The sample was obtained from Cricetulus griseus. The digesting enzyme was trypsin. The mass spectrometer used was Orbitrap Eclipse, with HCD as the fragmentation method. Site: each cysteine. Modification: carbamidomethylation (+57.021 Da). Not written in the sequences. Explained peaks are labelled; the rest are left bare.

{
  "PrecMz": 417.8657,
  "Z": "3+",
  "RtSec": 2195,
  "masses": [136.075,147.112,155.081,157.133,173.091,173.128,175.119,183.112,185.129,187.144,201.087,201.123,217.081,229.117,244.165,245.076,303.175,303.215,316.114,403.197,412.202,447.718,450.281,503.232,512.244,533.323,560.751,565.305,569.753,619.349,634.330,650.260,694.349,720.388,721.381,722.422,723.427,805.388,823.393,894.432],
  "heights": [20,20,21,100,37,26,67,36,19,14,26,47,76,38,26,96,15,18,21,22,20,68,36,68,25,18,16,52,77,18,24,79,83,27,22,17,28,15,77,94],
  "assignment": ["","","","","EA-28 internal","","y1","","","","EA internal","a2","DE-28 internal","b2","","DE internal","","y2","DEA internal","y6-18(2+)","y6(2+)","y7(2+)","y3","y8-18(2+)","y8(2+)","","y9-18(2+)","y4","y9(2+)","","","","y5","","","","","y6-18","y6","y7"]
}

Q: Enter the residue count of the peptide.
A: Its length is 10 residues.

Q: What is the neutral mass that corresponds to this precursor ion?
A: Subtract 1.00728 from the m/z and multiply the result by 3: 1250.575 Da.

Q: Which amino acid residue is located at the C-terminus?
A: The residue is arginine (R).

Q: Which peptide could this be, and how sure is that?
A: LDEAEEDFKR
Confidence: 0.99

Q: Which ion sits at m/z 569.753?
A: The ion at m/z 569.753 is y9(2+), corresponding to the last 9 residues (DEAEEDFKR), charge 2+.

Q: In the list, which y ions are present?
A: y1, y2, y3, y4, y5, y6, y7, y8 and y9.

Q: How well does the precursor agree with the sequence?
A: By calculation the m/z is 417.8666, which means an error of -2.1 ppm.

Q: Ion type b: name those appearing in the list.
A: b2.